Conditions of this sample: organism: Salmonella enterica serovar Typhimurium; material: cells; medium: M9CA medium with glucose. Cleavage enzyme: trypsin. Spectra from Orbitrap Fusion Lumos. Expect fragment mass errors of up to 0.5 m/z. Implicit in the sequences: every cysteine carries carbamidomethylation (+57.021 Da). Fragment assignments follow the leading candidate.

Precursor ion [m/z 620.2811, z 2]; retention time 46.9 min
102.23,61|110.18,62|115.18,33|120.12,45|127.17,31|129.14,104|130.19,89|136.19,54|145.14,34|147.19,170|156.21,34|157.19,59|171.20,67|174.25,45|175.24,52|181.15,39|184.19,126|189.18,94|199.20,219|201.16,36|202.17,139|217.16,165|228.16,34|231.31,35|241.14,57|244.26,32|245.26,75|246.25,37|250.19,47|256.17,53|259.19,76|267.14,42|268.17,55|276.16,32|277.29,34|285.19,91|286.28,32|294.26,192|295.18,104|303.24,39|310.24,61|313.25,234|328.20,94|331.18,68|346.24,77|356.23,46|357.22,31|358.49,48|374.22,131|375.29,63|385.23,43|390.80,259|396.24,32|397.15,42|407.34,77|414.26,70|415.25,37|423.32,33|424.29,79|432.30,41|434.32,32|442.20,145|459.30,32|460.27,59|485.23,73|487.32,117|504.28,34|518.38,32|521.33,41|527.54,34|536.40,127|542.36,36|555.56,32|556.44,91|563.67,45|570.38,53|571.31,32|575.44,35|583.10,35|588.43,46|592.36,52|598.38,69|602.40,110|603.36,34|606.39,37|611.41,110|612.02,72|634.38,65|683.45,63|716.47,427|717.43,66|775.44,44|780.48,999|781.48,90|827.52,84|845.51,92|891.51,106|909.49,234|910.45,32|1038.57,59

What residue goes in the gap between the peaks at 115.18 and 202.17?
The gap equals 86.99 and corresponds to serine (S), which has a residue mass of 87.03.

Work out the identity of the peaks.
- 147.19: y1 +K
- 294.26: y2 +F
- 407.34: y3 +L
- 536.40: y4 +E
- 683.45: y5 +M(ox)
- 780.48: y6 +P
- 390.80: y6^2
- 909.49: y7 +E
- 1038.57: y8 +E
- 115.18: b2 +GG
- 202.17: b3 +S
- 331.18: b4 +E
- 460.27: b5 +E
- 129.14: y1-H2O
- 518.38: y4-H2O
- 891.51: y7-H2O
- 184.19: b3-H2O
- 313.25: b4-H2O
- 442.20: b5-H2O
- 174.25: a3
- 303.24: a4
- 611.41: precursor-H2O^2
- 120.12: F immonium
- 781.48: y6 iso1
- 910.45: y7 iso1

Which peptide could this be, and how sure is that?
GGSEEPM(ox)ELFK
P(correct): 99%
Other contenders: none

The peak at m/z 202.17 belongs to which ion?
The ion observed at m/z 202.17 is b3. It represents the first 3 residues (GGS), charge 1+.

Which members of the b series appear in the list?
b2, b3, b4 and b5.

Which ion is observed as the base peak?
m/z 780.48 represents y6, namely the last 6 residues (PMELFK), charge 1+.